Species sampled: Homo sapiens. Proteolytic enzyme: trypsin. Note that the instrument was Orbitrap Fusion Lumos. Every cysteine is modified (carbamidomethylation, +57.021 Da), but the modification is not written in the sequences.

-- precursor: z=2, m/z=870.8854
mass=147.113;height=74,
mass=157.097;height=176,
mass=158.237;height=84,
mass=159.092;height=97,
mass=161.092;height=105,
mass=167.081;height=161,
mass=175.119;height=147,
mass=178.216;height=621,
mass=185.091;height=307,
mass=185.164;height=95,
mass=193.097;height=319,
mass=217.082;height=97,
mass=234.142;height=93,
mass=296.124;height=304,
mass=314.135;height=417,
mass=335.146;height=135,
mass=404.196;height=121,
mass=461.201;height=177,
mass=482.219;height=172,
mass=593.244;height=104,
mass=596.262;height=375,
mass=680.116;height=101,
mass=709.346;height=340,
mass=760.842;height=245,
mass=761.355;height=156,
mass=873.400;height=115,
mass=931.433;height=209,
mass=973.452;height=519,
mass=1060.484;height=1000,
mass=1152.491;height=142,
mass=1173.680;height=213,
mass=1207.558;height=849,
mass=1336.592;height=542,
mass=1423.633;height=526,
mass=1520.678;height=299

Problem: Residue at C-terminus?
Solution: R = arginine.

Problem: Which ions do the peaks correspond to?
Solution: {"175.119": "y1 +R", "335.146": "y2 +C", "482.219": "y3 +F", "596.262": "y4 +N", "709.346": "y5 +L", "973.452": "y7 +TY", "1060.484": "y8 +S", "1207.558": "y9 +F", "1336.592": "y10 +E", "1423.633": "y11 +S", "1520.678": "y12 +P", "760.842": "y12²⁺", "193.097": "a2", "157.097": "int PS-CO", "167.081": "int PS-H2O", "185.091": "int PS", "217.082": "int SE", "296.124": "int PSE-H2O", "314.135": "int PSE", "461.201": "int PSEF"}

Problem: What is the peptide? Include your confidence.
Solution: GYPSEFSTYLNFCR
Posterior probability: 99%

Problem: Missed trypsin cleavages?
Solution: Missed sites: 0.